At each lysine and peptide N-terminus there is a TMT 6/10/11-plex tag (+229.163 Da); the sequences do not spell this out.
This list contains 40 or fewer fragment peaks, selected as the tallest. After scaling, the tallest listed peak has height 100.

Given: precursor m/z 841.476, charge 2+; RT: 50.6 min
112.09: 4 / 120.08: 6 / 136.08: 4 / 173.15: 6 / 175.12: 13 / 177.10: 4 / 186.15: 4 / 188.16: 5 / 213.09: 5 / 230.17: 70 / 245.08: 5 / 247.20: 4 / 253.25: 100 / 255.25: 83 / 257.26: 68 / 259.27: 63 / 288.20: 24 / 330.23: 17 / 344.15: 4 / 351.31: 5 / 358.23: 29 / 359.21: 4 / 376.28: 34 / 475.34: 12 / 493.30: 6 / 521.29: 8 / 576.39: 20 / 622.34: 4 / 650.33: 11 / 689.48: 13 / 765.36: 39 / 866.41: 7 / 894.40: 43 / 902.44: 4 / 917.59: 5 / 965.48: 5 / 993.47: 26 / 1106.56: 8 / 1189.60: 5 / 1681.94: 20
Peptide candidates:
#1 QYEDEVITVK (almost certain, 99%)
Calculated monoisotopic mass: 1680.9340 Da
Intensity explained: 49%
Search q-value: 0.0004
Protein: Mitochondrial glycoprotein (KIW84_034391, A0A9D4XZC5)
Position in protein: 113-122
Species: Pisum sativum
Observed mass: 1680.937 Da
Order not shown by the fragments: none
Annotation:
whole tag 230.17
b(5) 894.40
b(4) 765.36
y(1) 376.28
b(1) 358.23
b(6) 993.47
precursor 1681.94
y(3) 576.39
a(1) 330.23
y(4) 689.48
y(2) 475.34
b(3) 650.33
b(2) 521.29
b(7) 1106.56
a(5) 866.41
a(2) 493.30
a(6) 965.48
y(6) 917.59
b(8)-18 1189.60
Y immonium 136.08
internal-DEV 344.15
a(3) 622.34

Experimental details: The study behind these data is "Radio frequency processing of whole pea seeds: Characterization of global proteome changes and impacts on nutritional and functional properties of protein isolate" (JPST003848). Sample: Lathyrus oleraceus subsp. oleraceus. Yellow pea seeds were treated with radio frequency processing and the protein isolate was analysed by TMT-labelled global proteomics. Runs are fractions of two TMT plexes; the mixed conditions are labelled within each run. Recorded for this sample: material: seed protein isolate. The digestion used trypsin. Instrument used: Q Exactive.